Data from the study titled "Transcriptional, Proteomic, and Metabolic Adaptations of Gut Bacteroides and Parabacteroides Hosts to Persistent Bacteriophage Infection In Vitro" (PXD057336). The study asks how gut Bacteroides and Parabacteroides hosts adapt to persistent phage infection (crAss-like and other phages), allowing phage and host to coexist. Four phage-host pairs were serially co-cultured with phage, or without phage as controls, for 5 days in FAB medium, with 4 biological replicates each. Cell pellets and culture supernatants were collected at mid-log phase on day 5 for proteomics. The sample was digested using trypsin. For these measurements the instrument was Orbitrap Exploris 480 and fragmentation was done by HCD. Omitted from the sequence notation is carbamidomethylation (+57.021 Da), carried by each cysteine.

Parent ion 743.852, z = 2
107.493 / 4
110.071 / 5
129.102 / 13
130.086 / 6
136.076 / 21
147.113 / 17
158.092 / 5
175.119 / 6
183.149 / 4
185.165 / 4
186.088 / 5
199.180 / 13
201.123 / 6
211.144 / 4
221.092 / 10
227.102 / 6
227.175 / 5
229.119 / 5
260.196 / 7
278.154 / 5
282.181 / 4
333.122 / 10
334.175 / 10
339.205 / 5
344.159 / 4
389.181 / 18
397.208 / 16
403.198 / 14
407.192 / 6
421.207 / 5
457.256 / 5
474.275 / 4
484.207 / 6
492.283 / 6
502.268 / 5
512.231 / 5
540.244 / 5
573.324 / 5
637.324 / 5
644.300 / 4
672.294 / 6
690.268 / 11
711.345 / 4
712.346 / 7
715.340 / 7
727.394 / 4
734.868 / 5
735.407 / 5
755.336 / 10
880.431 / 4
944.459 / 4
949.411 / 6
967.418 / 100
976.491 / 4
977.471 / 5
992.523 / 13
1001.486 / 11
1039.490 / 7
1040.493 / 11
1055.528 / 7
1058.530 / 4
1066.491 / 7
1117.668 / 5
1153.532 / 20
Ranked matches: {"YGISVPDGSAFDMK": "90%"}
Modified residues: none; Theoretical neutral mass: 1485.6810 Da; Intensity explained: 47%; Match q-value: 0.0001
Assignments: 147.11 = y(1)+, 278.15 = y(2)+, 540.24 = y(4)+, 755.34 = y(7)+, 967.42 = y(9)+, 484.21 = y(9)++, 1066.49 = y(10)+, 1153.53 = y(11)+, 221.09 = b(2)+, 334.18 = b(3)+, 421.21 = b(4)+, 129.10 = y(1)-H2O+, 130.09 = y(1)-NH3+, 949.41 = y(9)-H2O+, 403.20 = b(4)-H2O+, 502.27 = b(5)-H2O+, 201.12 = int. IS, 136.08 = imm. Y